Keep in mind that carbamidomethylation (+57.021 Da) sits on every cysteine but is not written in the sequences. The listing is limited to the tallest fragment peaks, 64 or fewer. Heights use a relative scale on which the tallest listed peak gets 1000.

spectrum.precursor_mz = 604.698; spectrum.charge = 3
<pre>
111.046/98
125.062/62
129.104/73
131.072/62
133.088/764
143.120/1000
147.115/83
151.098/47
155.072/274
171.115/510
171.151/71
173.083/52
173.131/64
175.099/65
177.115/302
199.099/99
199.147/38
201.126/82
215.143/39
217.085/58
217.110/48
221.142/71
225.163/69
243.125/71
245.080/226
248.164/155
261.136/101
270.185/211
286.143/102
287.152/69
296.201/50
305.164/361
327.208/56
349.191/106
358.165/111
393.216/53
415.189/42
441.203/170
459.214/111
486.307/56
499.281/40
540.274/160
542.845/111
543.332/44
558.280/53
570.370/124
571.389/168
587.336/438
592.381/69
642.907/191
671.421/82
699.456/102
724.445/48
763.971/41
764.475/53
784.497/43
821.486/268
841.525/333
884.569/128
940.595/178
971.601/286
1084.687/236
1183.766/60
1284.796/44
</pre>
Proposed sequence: AVDELTVISGQKPLITK
Estimated confidence: firm, 99%
Other candidates: none in contention
Formula: C81H142N20O26; Bonds covered: 11 of 16; From protein: Large ribosomal subunit protein uL5 (rplE, A0A2R7ZU81); Position in protein: 53-69; Organism: Carnobacterium divergens
Annotation: 129.10: y1-H2O; 143.12: a2; 147.12: y1; 171.12: b2; 248.16: y2; 286.14: b3; 358.17: int(DEL); 415.19: b4; 459.21: int(DELT); 486.31: y9++; 542.85: y10++; 571.39: y5; 592.38: y11++; 642.91: y12++; 699.46: y13++; 763.97: y14++; 764.48: y14++ isotope; 821.49: y15++; 884.57: y8; 971.60: y9; 1084.69: y10; 1183.77: y11; 1284.80: y12

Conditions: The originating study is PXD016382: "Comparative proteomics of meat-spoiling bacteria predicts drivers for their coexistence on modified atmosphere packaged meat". Experimental condition: material: bacterial cells; medium: meat simulation medium; time: exponential growth phase. The proteins had been digested by trypsin. The measurements used Q Exactive HF-X as the mass spectrometer and HCD for fragmentation.